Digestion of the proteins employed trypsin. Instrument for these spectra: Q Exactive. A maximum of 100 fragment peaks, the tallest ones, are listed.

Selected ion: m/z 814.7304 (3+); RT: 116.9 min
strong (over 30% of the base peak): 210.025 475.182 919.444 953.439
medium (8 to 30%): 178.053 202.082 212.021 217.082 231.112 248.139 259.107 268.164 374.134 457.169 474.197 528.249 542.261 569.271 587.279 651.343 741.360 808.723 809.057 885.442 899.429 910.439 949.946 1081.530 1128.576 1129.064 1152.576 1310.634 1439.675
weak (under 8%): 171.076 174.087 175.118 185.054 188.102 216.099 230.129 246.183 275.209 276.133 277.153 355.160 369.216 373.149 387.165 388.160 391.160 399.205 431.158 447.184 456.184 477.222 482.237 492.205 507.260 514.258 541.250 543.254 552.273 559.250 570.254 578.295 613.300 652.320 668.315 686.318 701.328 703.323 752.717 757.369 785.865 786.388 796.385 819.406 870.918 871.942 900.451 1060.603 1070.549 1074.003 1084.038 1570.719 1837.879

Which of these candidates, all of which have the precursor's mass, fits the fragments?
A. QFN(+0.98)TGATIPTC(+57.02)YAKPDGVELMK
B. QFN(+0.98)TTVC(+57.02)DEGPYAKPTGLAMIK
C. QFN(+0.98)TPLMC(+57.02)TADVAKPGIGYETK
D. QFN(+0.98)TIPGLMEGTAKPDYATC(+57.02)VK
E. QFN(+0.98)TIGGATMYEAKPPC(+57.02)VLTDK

D, peptide QFN(+0.98)TIPGLMEGTAKPDYATC(+57.02)VK.

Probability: 98%
Labelled peaks: [(919.444, "y17^2"), (953.439, "y8"), (475.182, "b4-NH3"), (809.057, "p-NH3^3"), (474.197, "b4-H2O"), (910.439, "y17-H2O^2"), (741.360, "y6"), (1310.634, "y12"), (808.723, "p-H2O^3"), (1439.675, "y13"), (1081.530, "y9"), (259.107, "b2-NH3"), (248.139, "a2"), (587.279, "b5-H2O"), (268.164, "int IPG"), (1152.576, "y10"), (374.134, "b3-NH3"), (528.249, "int PGLME"), (217.082, "int N(+0.98)T"), (276.133, "b2"), (870.918, "y16^2"), (1570.719, "y14"), (507.260, "y4"), (1837.879, "y17"), (399.205, "int PGLM"), (1084.038, "y20^2"), (578.295, "y5"), (785.865, "y14^2"), (391.160, "b3"), (477.222, "y8^2"), (373.149, "b3-H2O"), (492.205, "b4"), (447.184, "int PDYA"), (246.183, "y2")]